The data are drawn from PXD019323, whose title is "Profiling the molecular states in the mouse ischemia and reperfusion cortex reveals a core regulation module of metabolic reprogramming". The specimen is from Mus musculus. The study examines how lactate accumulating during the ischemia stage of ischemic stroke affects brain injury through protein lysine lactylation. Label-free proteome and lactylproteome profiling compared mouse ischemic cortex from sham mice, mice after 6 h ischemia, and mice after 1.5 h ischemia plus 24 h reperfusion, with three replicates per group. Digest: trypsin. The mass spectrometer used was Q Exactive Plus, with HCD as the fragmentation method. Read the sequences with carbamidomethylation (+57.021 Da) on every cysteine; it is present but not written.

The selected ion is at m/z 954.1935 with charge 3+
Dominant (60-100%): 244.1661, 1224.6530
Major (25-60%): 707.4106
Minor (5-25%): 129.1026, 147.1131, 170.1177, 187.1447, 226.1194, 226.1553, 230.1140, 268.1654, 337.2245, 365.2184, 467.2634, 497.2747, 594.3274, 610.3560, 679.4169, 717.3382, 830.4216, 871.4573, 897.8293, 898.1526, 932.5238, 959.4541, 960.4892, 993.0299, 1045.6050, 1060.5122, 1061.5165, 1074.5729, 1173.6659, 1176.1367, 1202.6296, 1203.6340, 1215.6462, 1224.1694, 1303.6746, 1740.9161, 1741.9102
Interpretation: VAPPGLTQIPQIQK(+86.04)TEISFRPNDPK
Conf.: 0.25
Measured neutral mass: 2859.559 Da
Identified fragments: 244.1661: y_2; 594.3274: int PPGLTQ; 226.1553: y_2-18; 960.4892: y_8; 147.1131: y_1; 1741.9102: y_14-17; 129.1026: y_1-18; 497.2747: int PGLTQ; 1303.6746: y_11; 365.2184: b_4; 1740.9161: y_14-18; 610.3560: int PGLTQI; 467.2634: int QIPQ; 1203.6340: y_10 isotope; 871.4573: y_14-17^2; 337.2245: a_4; 1202.6296: y_10; 268.1654: b_3